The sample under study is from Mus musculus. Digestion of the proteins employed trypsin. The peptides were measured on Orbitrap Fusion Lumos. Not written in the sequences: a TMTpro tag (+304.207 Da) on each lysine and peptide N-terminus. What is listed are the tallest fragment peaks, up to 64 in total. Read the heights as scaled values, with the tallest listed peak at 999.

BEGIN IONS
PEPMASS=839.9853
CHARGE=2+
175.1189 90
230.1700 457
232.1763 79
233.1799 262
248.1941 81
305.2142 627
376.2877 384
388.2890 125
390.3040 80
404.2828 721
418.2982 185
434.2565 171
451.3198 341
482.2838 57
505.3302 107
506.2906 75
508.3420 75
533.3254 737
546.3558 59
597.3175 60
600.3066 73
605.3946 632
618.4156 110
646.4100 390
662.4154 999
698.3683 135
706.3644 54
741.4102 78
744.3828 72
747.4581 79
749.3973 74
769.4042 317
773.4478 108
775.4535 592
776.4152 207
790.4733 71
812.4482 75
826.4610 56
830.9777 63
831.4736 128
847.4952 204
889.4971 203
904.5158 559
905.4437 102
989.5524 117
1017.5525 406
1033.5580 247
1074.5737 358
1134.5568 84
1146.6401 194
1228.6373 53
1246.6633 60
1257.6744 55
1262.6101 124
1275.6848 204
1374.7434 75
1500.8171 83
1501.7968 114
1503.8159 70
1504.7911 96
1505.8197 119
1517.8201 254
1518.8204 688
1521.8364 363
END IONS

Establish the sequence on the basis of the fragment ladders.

The neutral mass is 1677.956 Da for the 2+ precursor at m/z 839.9853.

Here is the y series, read from the C-terminus and starting from water plus a proton (19.018):
y1 451.3198: +432.3020 = K(+304.21)
y2 508.3420: +57.0222 = G
y3 605.3946: +97.0526 = P
y4 662.4154: +57.0208 = G
y5 790.4733: +128.0579 = Q
y6 847.4952: +57.0219 = G
y7 904.5158: +57.0206 = G
y8 1033.5580: +129.0422 = E
y9 1146.6401: +113.0821 = L/I
y10 1275.6848: +129.0447 = E
Final y -> MH+: 403.28 = V with the terminal +304.21

b series, N-terminal end first, starting from the mass of a proton (1.007):
b1 404.2828: +403.2755 = V with the terminal +304.21
b2 533.3254: +129.0426 = E
b3 646.4100: +113.0846 = L/I
b4 775.4535: +129.0435 = E
b 889.4971: +114.0436 = perhaps N, or G + G
b 1017.5525: +128.0554 = Q
b 1074.5737: +57.0212 = G
MH+ minus water minus the last b ion: 586.38 = a gap, not read here

The peptide that matches is VELEGGQGPGK, with a calculated mass of 1677.955 Da. The masses do not tell L from I, so that choice is not read from the ladders.

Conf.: 0.99
Explained peaks: 662.42 [y4] | 533.33 [b2] | 404.28 [b1] | 605.39 [y3] | 305.21 [tag ion] | 775.45 [b4] | 904.52 [y7] | 1017.55 [b7] | 646.41 [b3] | 376.29 [a1] | 1074.57 [b8] | 451.32 [y1] | 1033.56 [y8] | 847.50 [y6] | 1275.68 [y10] | 889.50 [b6] | 1146.64 [y9] | 831.47 [parent-NH3²⁺] | 989.55 [a7] | 618.42 [a3] | 773.45 [y5-NH3] | 505.33 [a2] | 747.46 [a4] | 508.34 [y2] | 790.47 [y5] | 830.98 [parent-H2O²⁺] | 1257.67 [y10-H2O]